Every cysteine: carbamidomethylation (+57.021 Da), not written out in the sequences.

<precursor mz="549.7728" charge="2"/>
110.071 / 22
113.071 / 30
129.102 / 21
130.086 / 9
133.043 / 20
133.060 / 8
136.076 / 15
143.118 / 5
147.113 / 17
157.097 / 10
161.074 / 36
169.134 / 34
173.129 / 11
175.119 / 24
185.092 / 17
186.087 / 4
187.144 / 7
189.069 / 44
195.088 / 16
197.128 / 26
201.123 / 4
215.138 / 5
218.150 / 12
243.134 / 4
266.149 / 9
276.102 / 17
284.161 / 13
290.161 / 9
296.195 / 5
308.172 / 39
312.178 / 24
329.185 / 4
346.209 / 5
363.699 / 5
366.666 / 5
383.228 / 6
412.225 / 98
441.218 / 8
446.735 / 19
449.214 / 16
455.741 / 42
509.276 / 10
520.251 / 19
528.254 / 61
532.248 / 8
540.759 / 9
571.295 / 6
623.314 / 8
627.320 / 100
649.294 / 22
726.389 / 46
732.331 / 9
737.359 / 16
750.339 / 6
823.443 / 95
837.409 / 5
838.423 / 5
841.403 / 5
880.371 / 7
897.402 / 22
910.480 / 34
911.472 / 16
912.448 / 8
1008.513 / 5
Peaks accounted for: y1 +R (175.119); y2 +H (312.178); y3 +E (441.218); y4 +S (528.254); y5 +V (627.320); y6 +V (726.389); y6++ (363.699); y7 +P (823.443); y7++ (412.225); y8 +S (910.480); y8++ (455.741); b2 +GM (189.069); b3 +S (276.102); b6 +PVV (571.295); y8-H2O++ (446.735); a2 (161.074); internal SP-CO (157.097); internal PV-CO (169.134); internal SP (185.092); internal PV (197.128); internal SPV-H2O (266.149); internal SPV (284.161); internal PVV (296.195); internal SPVV (383.228); immonium H (110.071)
Interpretation: GMSPVVSEHR
Probability correct: 0.99
Other possibilities: n/a
Theoretical neutral mass: 1097.5288 Da
From protein: Ataxin-2 (Atxn2, O70305)
Residues: 751-760

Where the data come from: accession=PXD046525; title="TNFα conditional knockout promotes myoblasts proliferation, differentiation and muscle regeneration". Organism of origin: Mus musculus. Conditions of this sample: material: primary myoblasts; genotype: floxed control (Tnf flox); time: 2 days differentiation; extract: cytoplasmic protein fraction. Peptides were produced with trypsin as the protease. The peptide ions were fragmented by HCD; the mass spectrometer was Orbitrap Exploris 480.